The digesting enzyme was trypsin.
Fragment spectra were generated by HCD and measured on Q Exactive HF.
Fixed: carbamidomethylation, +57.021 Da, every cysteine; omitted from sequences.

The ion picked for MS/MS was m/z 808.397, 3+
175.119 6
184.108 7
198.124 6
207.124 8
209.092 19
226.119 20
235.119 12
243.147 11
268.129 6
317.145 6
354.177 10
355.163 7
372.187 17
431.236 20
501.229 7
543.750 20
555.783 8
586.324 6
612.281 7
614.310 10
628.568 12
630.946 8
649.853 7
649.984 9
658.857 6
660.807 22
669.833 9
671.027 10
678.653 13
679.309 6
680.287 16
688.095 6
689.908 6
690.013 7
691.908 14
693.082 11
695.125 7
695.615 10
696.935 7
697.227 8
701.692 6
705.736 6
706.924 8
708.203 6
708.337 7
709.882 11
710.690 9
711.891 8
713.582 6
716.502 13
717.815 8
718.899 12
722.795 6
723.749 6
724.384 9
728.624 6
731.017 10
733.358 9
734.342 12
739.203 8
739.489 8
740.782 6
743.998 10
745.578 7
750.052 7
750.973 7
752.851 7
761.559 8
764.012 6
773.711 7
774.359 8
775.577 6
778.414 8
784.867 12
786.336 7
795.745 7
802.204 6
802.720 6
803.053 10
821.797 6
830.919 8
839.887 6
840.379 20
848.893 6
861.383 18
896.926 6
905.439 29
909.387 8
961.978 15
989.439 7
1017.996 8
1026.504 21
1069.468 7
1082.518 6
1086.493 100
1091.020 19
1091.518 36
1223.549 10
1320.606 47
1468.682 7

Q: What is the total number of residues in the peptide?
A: It has 20 residues.

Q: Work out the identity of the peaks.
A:
175.12  y1
207.12  int(PH-28)
226.12  b2-17
235.12  int(PH)
243.15  b2
354.18  b3-18
355.16  b3-17
372.19  b3
431.24  y3
501.23  b4
543.75  y9(2+)
586.32  a5
612.28  y10(2+)
614.31  b5
660.81  y11(2+)
734.34  y12(2+)
784.87  y13(2+)
802.72  precursor-17(3+)
803.05  precursor-17(3+)+i
839.89  y14-18(2+)
840.38  y14-17(2+)
848.89  y14(2+)
861.38  y7
896.93  y15-17(2+)
905.44  y15(2+)
961.98  y16(2+)
989.44  y8
1018.00  y17-17(2+)
1026.50  y17(2+)
1069.47  y9-17
1082.52  y18-17(2+)
1086.49  y9
1091.02  y18(2+)
1091.52  y18(2+)+i
1223.55  y10
1320.61  y11

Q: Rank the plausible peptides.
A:
#1 NKEEILQTFPHPQSNNDQQR - 99%

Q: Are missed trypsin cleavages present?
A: Missed sites: 1, after K2.